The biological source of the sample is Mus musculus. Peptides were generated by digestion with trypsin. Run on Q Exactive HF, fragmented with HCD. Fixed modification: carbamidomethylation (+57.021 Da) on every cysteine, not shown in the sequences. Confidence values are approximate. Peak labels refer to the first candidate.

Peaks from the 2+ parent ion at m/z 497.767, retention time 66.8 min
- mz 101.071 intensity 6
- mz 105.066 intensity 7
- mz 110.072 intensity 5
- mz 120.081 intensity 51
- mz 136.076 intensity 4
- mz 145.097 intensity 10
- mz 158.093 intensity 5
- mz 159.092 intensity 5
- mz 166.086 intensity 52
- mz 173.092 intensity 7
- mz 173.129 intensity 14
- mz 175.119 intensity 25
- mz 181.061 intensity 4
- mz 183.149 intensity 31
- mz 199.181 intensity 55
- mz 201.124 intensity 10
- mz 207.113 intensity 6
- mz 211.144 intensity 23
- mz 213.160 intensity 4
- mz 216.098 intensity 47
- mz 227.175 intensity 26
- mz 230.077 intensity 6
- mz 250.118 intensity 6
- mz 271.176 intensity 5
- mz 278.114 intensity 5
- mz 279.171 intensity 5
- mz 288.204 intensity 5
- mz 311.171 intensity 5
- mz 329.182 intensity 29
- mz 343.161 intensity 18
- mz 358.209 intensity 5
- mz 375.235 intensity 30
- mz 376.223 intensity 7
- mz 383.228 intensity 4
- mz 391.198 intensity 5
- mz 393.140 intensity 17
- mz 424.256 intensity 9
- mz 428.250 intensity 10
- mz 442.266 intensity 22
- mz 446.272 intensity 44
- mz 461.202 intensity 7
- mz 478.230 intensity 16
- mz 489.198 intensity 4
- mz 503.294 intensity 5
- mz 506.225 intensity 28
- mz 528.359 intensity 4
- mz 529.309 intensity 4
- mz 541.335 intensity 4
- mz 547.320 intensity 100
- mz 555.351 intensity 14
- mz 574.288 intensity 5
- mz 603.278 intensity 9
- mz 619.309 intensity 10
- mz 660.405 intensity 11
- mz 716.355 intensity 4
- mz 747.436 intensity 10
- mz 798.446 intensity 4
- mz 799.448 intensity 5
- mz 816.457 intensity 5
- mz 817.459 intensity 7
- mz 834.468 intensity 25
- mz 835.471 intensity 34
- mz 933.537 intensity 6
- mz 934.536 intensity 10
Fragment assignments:
mz,ion
166.086,y_1 +F
279.171,y_2 +I
376.223,y_3 +P
343.161,b_3 +IDN
506.225,b_4 +Y
619.309,b_5 +I
716.355,b_6 +P
489.198,b_4-NH3
201.124,a_2
478.230,a_4
391.198,internal NYI
393.140,internal DNY
120.081,immonium F
136.076,immonium Y
Assignment: IDNYIPIF (0.99)
Modified residues: none; Chemical formula: C49H71N9O13; Calculated mass: 993.5171 Da; Intensity explained: 24%; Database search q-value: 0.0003; Protein match: V-type proton ATPase subunit d 1 (Atp6v0d1, P51863); Protein positions: 344-351; Measured neutral mass: 993.519 Da; Order taken from the database: I1-N3
Probable co-eluting peptide: LISQIVSSITASLR, 3+, precursor 496.63. Ions: y_1 175.119, b_2 227.175, y_2 288.204, y_3 375.235, b_4 442.266, y_4 446.272, y_5 547.320, b_5 555.351, y_6 660.405, y_7 747.436, y_8 834.468, y_9 933.537